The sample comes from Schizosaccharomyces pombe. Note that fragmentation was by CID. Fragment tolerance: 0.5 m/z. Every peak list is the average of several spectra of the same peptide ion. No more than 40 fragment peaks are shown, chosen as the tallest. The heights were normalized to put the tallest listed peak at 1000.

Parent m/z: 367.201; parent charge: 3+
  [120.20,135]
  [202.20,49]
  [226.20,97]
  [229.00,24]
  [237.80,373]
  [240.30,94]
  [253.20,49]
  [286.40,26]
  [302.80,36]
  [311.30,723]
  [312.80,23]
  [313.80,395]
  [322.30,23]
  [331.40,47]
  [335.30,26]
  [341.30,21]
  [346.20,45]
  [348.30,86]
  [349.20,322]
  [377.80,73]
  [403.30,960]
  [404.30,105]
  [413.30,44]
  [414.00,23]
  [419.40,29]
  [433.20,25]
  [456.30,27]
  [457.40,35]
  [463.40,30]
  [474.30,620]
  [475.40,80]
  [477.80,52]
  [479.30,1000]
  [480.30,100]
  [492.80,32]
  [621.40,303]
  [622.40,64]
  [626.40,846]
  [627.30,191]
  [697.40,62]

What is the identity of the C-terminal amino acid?
Lysine (K).

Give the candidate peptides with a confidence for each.
- HDIIFAGAQK | 0.99

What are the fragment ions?
immonium F: 120.20
y4++: 202.20
y5++: 237.80
b4++: 240.30
b2: 253.20
y6++: 311.30
b5++: 313.80
y3: 346.20
b3-H2O: 348.30
b6++: 349.20
b7++: 377.80
y4: 403.30
y4 isotope: 404.30
b8++: 413.30
y5: 474.30
y5 isotope: 475.40
b4: 479.30
b4 isotope: 480.30
y6: 621.40
y6 isotope: 622.40
b5: 626.40
b5 isotope: 627.30
b6: 697.40

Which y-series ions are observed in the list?
y3, y4, y5 and y6.

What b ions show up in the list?
b2, b4, b5, b6, b7 and b8.

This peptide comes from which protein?
Putative phosphoserine aminotransferase (SPAC1F12.07, Q10349), residues 206 to 215.